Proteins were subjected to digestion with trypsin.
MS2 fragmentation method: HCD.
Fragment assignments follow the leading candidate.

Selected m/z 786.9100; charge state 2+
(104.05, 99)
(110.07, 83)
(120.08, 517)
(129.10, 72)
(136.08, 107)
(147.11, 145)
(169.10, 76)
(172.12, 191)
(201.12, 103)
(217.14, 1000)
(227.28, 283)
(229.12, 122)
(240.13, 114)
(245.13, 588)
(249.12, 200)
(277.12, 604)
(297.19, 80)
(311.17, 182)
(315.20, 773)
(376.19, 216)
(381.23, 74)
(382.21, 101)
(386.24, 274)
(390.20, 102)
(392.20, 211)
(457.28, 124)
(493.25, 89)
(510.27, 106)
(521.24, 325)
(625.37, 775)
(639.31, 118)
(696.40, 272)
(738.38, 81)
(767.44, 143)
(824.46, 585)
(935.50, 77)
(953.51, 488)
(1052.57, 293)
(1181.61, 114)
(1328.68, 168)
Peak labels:
ion	m/z
y_1 +K	147.11
y_3 +PA	315.20
y_4 +A	386.24
y_5 +A	457.28
y_7 +PA	625.37
y_8 +A	696.40
y_9 +A	767.44
y_10 +G	824.46
y_11 +E	953.51
y_12 +V	1052.57
y_13 +E	1181.61
y_14 +F	1328.68
b_2 +MI	245.13
b_3 +F	392.20
b_4 +E	521.24
y_1-H2O	129.10
y_2-NH3	201.12
y_3-H2O	297.19
y_11-H2O	935.50
a_2	217.14
a_4	493.25
AP internal	169.10
EV internal	229.12
AAP internal	240.13
FE-CO internal	249.12
FE internal	277.12
AAPA internal	311.17
FEV internal	376.19
IFE internal	390.20
imm. M	104.05
imm. F	120.08
Sequence: MIFEVEGAAPAAAPAK - secure, 99%
PTMs: none
Elemental formula: C71H113N17O21S
Theoretical neutral mass: 1571.8018 Da
Precursor mass error: +2.3 ppm
Intensity explained: 89%
Bond coverage: 12 of 15
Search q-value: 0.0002
Termini: one end was not made by the enzyme
Order taken from the database: M1-I2, P10-A11, P14-A15